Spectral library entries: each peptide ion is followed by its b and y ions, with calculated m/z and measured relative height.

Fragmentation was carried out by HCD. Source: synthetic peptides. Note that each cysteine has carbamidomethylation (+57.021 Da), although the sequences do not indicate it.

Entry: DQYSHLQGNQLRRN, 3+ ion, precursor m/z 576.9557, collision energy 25
133.06 18 y1
244.09 54 b2
407.16 9 b3
429.24 5 y7++
493.27 15 y8++
494.19 3 b4
549.81 26 y9++
618.34 39 y10++
631.25 4 b5
661.86 78 y11++
743.39 100 y12++
872.39 1 b7

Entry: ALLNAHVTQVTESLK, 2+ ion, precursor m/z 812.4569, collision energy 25
147.11 41 y1
185.13 32 b2
260.20 18 y2
298.21 18 b3
347.23 36 y3
412.26 14 b4
476.27 18 y4
483.29 27 b5
571.31 36 y10++
574.82 9 b11++
577.32 32 y5
606.83 18 y11++
620.35 64 b6
663.85 86 y12++
676.39 9 y6
682.86 9 b13++
719.42 64 b7
720.40 82 y13++
776.94 18 y14++
804.45 100 y7
820.47 9 b8
905.49 95 y8
948.53 14 b9
1004.56 50 y9
1047.59 27 b10
1141.62 86 y10
1148.64 14 b11
1212.66 32 y11
1277.68 18 b12
1326.70 27 y12
1364.72 14 b13
1439.79 5 y13
1477.80 14 b14

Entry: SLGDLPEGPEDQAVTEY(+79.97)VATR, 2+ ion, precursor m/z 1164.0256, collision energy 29
175.12 5 y1
201.12 4 b2
258.14 2 b3
276.17 4 y2
347.20 6 y3
373.17 19 b4
446.27 5 y4
486.26 13 b5
689.30 7 y5
712.35 3 b7
769.37 2 b8
779.84 2 y13++
808.35 8 y14++
818.34 6 y6
919.39 32 y7
921.40 100 y16++
977.94 15 y17++
1018.46 12 y8
1063.97 2 y19++
1089.50 12 y9
1110.49 2 b11
1217.56 3 y10
1309.59 2 b13
1332.58 6 y11
1408.66 2 b14
1461.63 2 y12
1558.68 9 y13
1615.70 10 y14
1841.80 5 y16

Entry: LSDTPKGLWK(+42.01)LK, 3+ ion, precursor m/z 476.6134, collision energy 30
147.11 7 y1
201.12 9 b2
260.20 4 y2
430.30 4 y3
457.79 6 y7++
506.32 36 y8++
556.84 16 y9++
614.36 17 y10++
616.38 7 y4
657.87 100 y11++
699.37 2 b7
729.47 2 y5
786.49 15 y6
914.58 4 y7
1011.63 10 y8
1168.64 2 b10

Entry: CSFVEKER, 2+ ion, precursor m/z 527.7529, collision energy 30
175.12 47 y1
248.07 60 b2
304.16 14 y2
330.69 8 y5++
395.14 48 b3
404.22 37 y6++
432.26 44 y3
447.74 30 y7++
494.21 9 b4
561.30 96 y4
623.25 6 b5
660.37 96 y5
807.44 100 y6
880.39 7 b7
894.47 35 y7

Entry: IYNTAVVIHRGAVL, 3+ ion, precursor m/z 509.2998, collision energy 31
132.10 50 y1
277.15 26 b2
326.70 5 y6++
383.24 6 y7++
432.77 8 y8++
482.31 15 y9++
515.33 16 y5
517.83 22 y10++
568.35 30 y11++
625.37 100 y12++
648.36 8 b12++
652.39 50 y6
697.90 13 b13++
706.90 95 y13++
765.47 57 y7
864.54 86 y8
963.61 36 y9
1034.65 17 y10

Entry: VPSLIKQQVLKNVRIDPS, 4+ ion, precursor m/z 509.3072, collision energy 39
106.05 12 y1
197.13 14 b2
203.10 100 y2
284.16 3 b3
318.13 5 y3
397.24 2 b4
412.27 3 b11+++
447.77 7 b8++
464.76 6 y8++
497.31 1 b9++
521.31 3 y9++
535.34 2 b14+++
546.66 14 y14+++
570.84 2 y10++
584.36 3 y15+++
587.31 9 y5
611.38 7 b16+++
613.37 10 y16+++
634.87 4 y11++
645.72 7 y17+++
686.38 11 y6
698.90 8 y12++
762.95 22 y13++
766.48 4 b7
800.43 29 y7
819.49 21 y14++
876.03 6 y15++
894.54 5 b8
919.55 8 y16++
928.52 20 y8
1041.61 16 y9
1140.67 6 y10
1268.73 4 y11
1396.79 3 y12
1524.89 1 y13

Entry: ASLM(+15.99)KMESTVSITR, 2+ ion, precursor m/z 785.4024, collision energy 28
159.08 5 b2
175.12 15 y1
272.16 20 b3
276.17 14 y2
419.20 21 b4
476.28 15 y4
547.29 8 b5
575.35 9 y5
576.31 18 y10++
649.83 29 y11++
676.40 16 y6
678.33 10 b6
706.37 22 y12++
749.88 15 y13++
763.43 44 y7
807.37 11 b7
892.47 54 y8
894.41 8 b8
1023.51 100 y9
1151.61 49 y10
1298.64 7 y11

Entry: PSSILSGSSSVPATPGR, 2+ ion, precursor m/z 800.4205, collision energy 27
175.12 4 y1
185.09 7 b2
272.12 16 b3
329.19 35 y3
385.21 28 b4
430.24 8 y4
498.29 21 b5
501.28 3 y5
585.32 9 b6
598.33 100 y6
642.35 3 b7
697.40 10 y7
729.38 4 b8
784.43 14 y8
816.41 3 b9
871.46 17 y9
903.44 4 b10
958.50 17 y10
1002.51 12 b11
1015.52 47 y11
1102.55 84 y12
1215.63 51 y13
1271.65 5 b14
1328.72 7 y14
1415.75 6 y15
1502.78 4 y16